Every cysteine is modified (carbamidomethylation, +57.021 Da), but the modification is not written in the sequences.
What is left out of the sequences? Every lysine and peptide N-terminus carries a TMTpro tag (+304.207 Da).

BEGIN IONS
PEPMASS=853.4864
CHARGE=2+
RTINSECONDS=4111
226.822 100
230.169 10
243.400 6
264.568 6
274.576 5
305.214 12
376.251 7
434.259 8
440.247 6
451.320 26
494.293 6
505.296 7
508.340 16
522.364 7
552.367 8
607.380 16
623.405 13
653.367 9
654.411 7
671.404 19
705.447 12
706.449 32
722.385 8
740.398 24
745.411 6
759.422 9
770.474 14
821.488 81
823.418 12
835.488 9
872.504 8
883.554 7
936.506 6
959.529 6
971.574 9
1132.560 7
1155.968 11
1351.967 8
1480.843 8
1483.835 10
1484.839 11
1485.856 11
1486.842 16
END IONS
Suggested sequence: EM[+15.9949]LEIVYGK
Match probability: 0.99
Modifications: oxidation on M2; Monoisotopic mass: 1704.9617 Da; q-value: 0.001; Source protein: Probable cytochrome C-type biogenesis protein (Bd1606, Q6MMM1); Location: 45-53; Neutral mass: 1704.958 Da
Ion assignments: cleaved tag at 305.214, b1 at 434.259, y1 at 451.320, y2 at 508.340, y3 at 671.404, b4-64 at 759.422, y4 at 770.474, p-64^2 at 821.488, b4 at 823.418, b5-64 at 872.504, y5 at 883.554, b5 at 936.506, b6-64 at 971.574

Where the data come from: The sample originates from Bdellovibrio bacteriovorus HD100. The peptides result from digestion with trypsin. Source instrument: Orbitrap Fusion Lumos.